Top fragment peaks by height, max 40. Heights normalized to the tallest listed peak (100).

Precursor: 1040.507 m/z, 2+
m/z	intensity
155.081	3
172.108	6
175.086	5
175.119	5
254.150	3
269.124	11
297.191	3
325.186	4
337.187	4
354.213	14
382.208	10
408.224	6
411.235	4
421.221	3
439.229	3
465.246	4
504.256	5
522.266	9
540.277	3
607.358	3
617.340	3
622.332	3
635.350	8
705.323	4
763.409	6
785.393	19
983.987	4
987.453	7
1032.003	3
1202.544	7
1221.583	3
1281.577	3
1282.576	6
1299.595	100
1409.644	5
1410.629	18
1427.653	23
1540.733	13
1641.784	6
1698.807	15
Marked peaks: 175.12 y1+ +R, 622.33 y5+, 785.39 y6+ +Y, 987.45 y8+ +SD, 1202.54 y10+ +SQ, 1299.60 y11+ +P, 1427.65 y12+ +Q, 1540.73 y13+ +I, 1641.78 y14+ +T, 1698.81 y15+ +G, 269.12 b4+, 382.21 b5+ +L, 439.23 b6+ +G, 540.28 b7+ +T, 1281.58 y11-H2O+, 1282.58 y11-NH3+, 1409.64 y12-H2O+, 1410.63 y12-NH3+, 705.32 y12-H2O++, 421.22 b6-H2O+, 522.27 b7-H2O+, 635.35 b8-H2O+, 763.41 b9-H2O+, 354.21 a5+, 411.24 a6+, 1032.00 precursor-NH3++, 155.08 GP internal, 325.19 GPGL internal
Top hit: GGPGLGTIQPSQSDYFQATR, confident, 99%
Formula: C90H138N26O31
Calculated monoisotopic mass: 2079.0021 Da
Backbone bonds with an ion: 11 of 19
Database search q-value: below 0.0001

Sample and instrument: Sample organism: Prevotella intermedia ATCC 25611 = DSM 20706. Sample conditions: strain: ATCC 25611. The digest was prepared with trypsin. Instrument: Orbitrap Fusion Lumos.